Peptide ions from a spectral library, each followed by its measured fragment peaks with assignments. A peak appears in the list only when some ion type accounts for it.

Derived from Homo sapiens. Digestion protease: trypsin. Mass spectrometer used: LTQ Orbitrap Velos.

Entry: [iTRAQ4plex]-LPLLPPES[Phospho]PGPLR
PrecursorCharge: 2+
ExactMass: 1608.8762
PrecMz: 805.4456
Peak m/z	relative abundance (%)	label
539.330	100.0	y5
468.331	72.1	b3
145.108	64.1	whole tag
931.500	56.9	y9-98
258.194	55.9	b1
211.144	53.2	int PL
183.149	46.9	int PL-28
230.199	31.9	a1
440.336	21.1	a3
834.448	14.4	y8-98
608.350	14.2	y6-98
175.119	13.8	y1
737.395	13.7	y7-98
1254.716	12.5	y12-98
522.304	11.3	y5-17
385.256	9.3	y3
368.229	8.6	y3-17
466.252	7.1	y9-98^2
324.228	6.5	int PLL
355.247	6.4	b2
553.417	5.1	a4
365.216	4.8	int PGPL
581.415	4.5	b4
425.250	4.5	y4-17
442.275	4.3	y4
155.081	3.8	int PG
1044.592	3.7	y10-98
324.154	3.1	int PPE
195.114	2.8	int PP
304.678	2.4	y6-98^2
515.242	2.1	y9^2
Conf.: confident, 99%

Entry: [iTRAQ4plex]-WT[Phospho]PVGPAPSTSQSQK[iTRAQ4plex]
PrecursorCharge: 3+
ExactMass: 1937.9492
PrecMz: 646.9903
Peak m/z	relative abundance (%)	label
414.227	100.0	b2-98
506.307	72.3	y3
765.348	66.5	b5
291.216	66.5	y1
721.398	38.5	y5
226.119	29.9	int GPA
402.251	24.0	y2-17
708.324	23.5	b4
667.371	17.4	b5-98
933.435	16.9	b7
822.449	16.8	y6
835.459	16.2	b7-98
634.367	15.5	y4
419.275	13.3	y2
Conf.: confident, 99%

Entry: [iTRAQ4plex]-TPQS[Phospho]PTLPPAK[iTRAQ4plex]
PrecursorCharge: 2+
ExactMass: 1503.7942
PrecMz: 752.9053
Peak m/z	relative abundance (%)	label
556.359	100.0	y4
459.306	38.1	y3
291.216	22.4	y1
218.163	20.2	a1
246.158	16.2	b1
540.292	10.5	b4-98
362.253	8.1	y2
226.119	5.6	int PQ
538.348	4.5	y4-18
669.443	3.7	y5
471.270	2.9	b3
266.150	2.6	int PPA
393.117	2.4	int PQS[Phospho]
867.543	2.4	y7
195.113	1.9	int PP
198.124	1.4	int PQ-28
443.275	1.2	a3
441.298	1.0	y3-18
Conf.: confident, 99%